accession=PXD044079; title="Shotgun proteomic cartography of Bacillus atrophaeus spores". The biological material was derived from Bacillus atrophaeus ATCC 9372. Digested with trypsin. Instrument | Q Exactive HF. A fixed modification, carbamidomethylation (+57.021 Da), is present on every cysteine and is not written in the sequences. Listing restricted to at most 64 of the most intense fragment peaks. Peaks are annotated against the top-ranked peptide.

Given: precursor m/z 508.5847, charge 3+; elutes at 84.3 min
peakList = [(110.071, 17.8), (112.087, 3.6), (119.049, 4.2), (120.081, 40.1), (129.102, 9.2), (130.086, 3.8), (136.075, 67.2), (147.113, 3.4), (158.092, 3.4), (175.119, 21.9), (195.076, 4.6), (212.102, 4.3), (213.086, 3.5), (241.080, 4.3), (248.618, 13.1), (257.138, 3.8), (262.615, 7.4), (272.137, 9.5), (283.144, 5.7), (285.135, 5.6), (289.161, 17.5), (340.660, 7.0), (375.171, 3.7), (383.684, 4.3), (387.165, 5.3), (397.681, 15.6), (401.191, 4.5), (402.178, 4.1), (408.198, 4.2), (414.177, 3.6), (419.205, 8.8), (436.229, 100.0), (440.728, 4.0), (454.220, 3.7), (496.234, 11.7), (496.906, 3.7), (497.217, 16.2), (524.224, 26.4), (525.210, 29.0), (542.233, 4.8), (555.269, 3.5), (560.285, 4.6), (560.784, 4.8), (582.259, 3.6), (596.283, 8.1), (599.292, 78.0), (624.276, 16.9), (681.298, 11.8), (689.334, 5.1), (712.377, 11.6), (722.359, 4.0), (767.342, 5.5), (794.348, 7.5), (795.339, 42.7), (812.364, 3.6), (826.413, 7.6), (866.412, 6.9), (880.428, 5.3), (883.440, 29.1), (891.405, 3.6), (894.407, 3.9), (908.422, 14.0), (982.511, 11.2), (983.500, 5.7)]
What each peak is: {"y1": 175.119, "y2": 289.161, "y3": 436.229, "y4": 599.292, "y5": 712.377, "y6": 826.413, "y7": 883.440, "y8": 982.511, "y9(2+)": 560.285, "b4": 542.233, "b7": 812.364, "y1-NH3": 158.092, "y2-NH3": 272.137, "y3-NH3": 419.205, "y4-NH3": 582.259, "y7-NH3": 866.412, "y11-H2O(2+)": 689.334, "b2-NH3": 241.080, "b3-H2O": 387.165, "b4-H2O": 524.224, "b4-NH3": 525.210, "b4-H2O(2+)": 262.615, "b5-NH3": 624.276, "b6-NH3": 681.298, "b6-H2O(2+)": 340.660, "b7-H2O": 794.348, "b7-NH3": 795.339, "b7-H2O(2+)": 397.681, "b8-NH3": 908.422, "b8-H2O(2+)": 454.220, "int FH-CO": 257.138, "int FH": 285.135, "int HVGN": 408.198, "int EFH": 414.177, "imm H": 110.071, "imm R-NH3": 112.087, "imm F": 120.081, "imm Y": 136.075, "y9(2+)+i": 560.784}
Proposed sequence: QEFHVGNLYFNR - 99%
Mods: none
Chemical formula: C70H98N20O19
Explained intensity: 82%
Backbone bonds with an ion: 9 of 11
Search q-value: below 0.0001
Species: Bacillus atrophaeus